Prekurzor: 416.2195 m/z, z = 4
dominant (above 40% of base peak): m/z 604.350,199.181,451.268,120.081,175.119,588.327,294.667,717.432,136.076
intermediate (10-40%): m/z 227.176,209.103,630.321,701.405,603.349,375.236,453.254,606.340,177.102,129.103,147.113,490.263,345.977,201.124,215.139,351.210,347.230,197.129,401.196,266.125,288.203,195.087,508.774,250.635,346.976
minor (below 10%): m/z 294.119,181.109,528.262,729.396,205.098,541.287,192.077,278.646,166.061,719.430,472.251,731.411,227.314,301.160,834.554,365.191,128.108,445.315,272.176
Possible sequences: {"VAHGYTQGFLHYLR": "firm"}
Modified residues: none
Formula: C78H112N22O19
Theoretical neutral mass: 1660.8474 Da
Precursor mass error: +0.9 ppm
Explained intensity: 37%
Cleavages seen: 8 of 13
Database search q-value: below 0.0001
Protein's organism: Paracoccus denitrificans
Order not fixed by the main ion series: V1-G4, T6-Q7, G8-F9
Explained peaks: 120.081 = Imm-F | 136.076 = Imm-Y | 175.119 = y1 | 266.125 = int. AHG | 288.203 = y2 | 294.667 = y4^2 | 351.210 = y5^2 | 365.191 = b4 | 451.268 = y3 | 453.254 = y7^2 | 508.774 = y8-NH3^2 | 528.262 = b5 | 588.327 = y4 | 701.405 = y5

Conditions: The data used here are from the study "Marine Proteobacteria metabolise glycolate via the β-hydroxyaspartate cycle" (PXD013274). Sample species: Paracoccus denitrificans PD1222. Sample details: strain: PD1222; material: cells; time: mid-exponential phase; extract: SDS lysate, tryptic peptides (SP3). Proteins were cut into peptides with trypsin. Acquired on Q Exactive.